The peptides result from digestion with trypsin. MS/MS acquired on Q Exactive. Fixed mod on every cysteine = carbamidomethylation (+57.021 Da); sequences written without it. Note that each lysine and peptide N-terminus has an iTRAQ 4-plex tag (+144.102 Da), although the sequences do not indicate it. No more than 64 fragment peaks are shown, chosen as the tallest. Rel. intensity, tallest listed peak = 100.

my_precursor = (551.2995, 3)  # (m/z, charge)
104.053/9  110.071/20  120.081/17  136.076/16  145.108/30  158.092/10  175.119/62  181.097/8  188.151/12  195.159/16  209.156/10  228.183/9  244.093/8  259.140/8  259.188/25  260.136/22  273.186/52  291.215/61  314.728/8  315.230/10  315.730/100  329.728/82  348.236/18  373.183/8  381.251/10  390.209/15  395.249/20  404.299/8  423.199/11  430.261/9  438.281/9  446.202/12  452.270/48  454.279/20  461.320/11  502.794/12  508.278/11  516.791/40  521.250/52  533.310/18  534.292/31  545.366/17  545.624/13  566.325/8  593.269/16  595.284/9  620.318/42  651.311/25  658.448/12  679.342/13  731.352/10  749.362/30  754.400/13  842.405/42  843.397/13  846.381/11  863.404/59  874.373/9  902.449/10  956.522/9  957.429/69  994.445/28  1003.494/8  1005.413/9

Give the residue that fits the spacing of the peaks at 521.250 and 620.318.
Here the gap is 99.068, a match for valine (V) with its residue mass of 99.068.

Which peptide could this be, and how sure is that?
KQLMNEVMNTR
Chance of being right: 99%

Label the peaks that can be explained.
104.053,immonium M
145.108,tag ion
158.092,y1-NH3
175.119,y1
209.156,b1^2
244.093,int NE
259.140,y2-NH3
273.186,b2^2
329.728,b3^2
373.183,y3-NH3
390.209,y3
395.249,b4^2
423.199,y7-H2O^2
452.270,b5^2
508.278,b6-NH3^2
516.791,b6^2
521.250,y4
545.366,b2
545.624,p-NH3^3
566.325,b7^2
620.318,y5
658.448,b3
731.352,y6-H2O
749.362,y6
846.381,y7-NH3
863.404,y7
994.445,y8

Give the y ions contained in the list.
y1, y3, y4, y5, y6, y7 and y8.